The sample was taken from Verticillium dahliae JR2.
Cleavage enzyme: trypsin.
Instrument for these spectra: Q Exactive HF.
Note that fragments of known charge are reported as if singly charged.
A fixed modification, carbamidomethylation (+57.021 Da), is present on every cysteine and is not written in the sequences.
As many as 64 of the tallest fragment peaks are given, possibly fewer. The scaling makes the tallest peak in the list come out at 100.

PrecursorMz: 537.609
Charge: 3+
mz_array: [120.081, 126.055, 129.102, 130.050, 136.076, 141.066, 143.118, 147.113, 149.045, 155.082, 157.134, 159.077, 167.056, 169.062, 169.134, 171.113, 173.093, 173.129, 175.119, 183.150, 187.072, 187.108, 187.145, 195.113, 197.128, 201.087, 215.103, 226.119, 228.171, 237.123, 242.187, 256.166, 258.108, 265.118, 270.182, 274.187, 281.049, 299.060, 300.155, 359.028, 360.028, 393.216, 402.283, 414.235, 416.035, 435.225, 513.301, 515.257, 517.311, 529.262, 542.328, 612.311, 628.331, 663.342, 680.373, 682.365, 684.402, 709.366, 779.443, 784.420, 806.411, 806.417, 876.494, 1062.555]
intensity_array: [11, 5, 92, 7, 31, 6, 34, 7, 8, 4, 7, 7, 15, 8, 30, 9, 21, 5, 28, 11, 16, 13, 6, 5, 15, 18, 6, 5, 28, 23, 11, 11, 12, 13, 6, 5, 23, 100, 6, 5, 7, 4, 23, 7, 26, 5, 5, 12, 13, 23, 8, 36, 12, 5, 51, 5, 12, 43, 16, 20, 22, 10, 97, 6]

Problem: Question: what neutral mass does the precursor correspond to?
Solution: From (m/z − 1.00728) × 3 we get 1609.805 Da.

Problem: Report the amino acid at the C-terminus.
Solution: Arginine [R].

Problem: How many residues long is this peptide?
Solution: Residue count: 15.

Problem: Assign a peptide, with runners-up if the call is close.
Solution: TYVAVEAAPPPPQDR
Conf.: 0.99

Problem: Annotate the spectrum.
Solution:
Y immonium: 136.076
y1: 175.119
a2: 237.123
b2: 265.118
b4: 435.225
y4: 515.257
y5: 612.311
b6: 663.342
y6: 709.366
y7: 806.417

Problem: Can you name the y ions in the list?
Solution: y1, y4, y5, y6 and y7.

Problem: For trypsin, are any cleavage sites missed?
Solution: No.

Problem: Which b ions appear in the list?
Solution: b2, b4 and b6.